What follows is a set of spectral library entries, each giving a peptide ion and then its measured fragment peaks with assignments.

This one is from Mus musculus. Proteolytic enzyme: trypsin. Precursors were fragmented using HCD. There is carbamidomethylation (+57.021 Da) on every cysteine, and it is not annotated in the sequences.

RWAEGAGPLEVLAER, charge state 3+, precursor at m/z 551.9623
120.081 (32)
123.117 (50)
128.107 (10)
129.102 (24)
130.086 (10)
136.076 (26)
143.094 (24)
145.049 (11)
147.113 (16)
157.134 (6)
166.159 (10)
173.128 (9)
175.119 (27) <y1+>
183.149 (12)
184.133 (19)
185.165 (7)
187.071 (5)
199.180 (13)
201.123 (9)
202.107 (100)
216.130 (8)
227.138 (10)
227.174 (8)
245.150 (12)
260.196 (5)
284.186 (29)
284.683 (48)
300.157 (7)
324.216 (9)
325.721 (12)
346.148 (8)
367.262 (9)
375.199 (15) <y3+>
378.911 (6)
384.736 (11)
425.775 (8)
426.273 (12)
463.769 (5) <y8++>
485.286 (34)
488.282 (22) <y4+>
526.324 (11)
528.328 (6)
543.273 (5) <b4+>
567.364 (9)
573.336 (6)
576.290 (6)
577.294 (6)
587.352 (21) <y5+>
588.347 (5)
600.287 (6) <b5+>
643.329 (5) <a6+>
671.323 (8) <b6+>
685.395 (7)
689.375 (7)
690.379 (10)
700.347 (5)
716.394 (23) <y6+>
728.341 (37) <b7+>
768.471 (9)
803.457 (6)
829.476 (9) <y7+>
876.443 (7)
938.477 (6) <b9+>
1067.537 (6) <b10+>
Assignment confidence: 0.99

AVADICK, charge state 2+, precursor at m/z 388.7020
70.066 (32)
72.081 (60) <immonium V>
74.061 (14)
84.045 (15)
84.081 (47) <immonium K-NH3>
86.097 (100) <immonium L/I>
87.056 (13)
88.039 (8) <immonium D>
101.071 (9)
102.055 (16)
110.071 (36)
116.070 (6)
120.081 (25)
128.107 (24)
129.054 (14)
129.065 (12)
129.102 (84) <y1-H2O+>
130.086 (30) <y1-NH3+>
131.117 (6)
133.042 (7) <immonium C(cam)>
136.075 (19)
143.118 (58) <a2+>
147.064 (9)
147.113 (70) <y1+>
155.117 (7)
157.132 (9)
159.112 (9)
161.092 (17)
170.059 (6)
171.113 (14) <b2+>
173.129 (10)
175.119 (44)
183.112 (17)
185.163 (9)
189.087 (12)
200.139 (30)
201.122 (9)
223.063 (14)
226.118 (28)
228.133 (6)
242.150 (12) <b3+>
244.127 (19)
261.155 (37)
262.138 (8)
266.165 (11)
274.185 (7)
285.010 (14)
299.060 (7)
304.170 (6)
307.143 (14) <y2+>
322.187 (13)
341.225 (7)
354.173 (8)
355.069 (38)
379.194 (37)
380.682 (8)
401.211 (6)
450.275 (6)
487.294 (7)
488.297 (7)
531.303 (8)
549.350 (11)
587.364 (9)
606.281 (10)
Assignment confidence: 0.85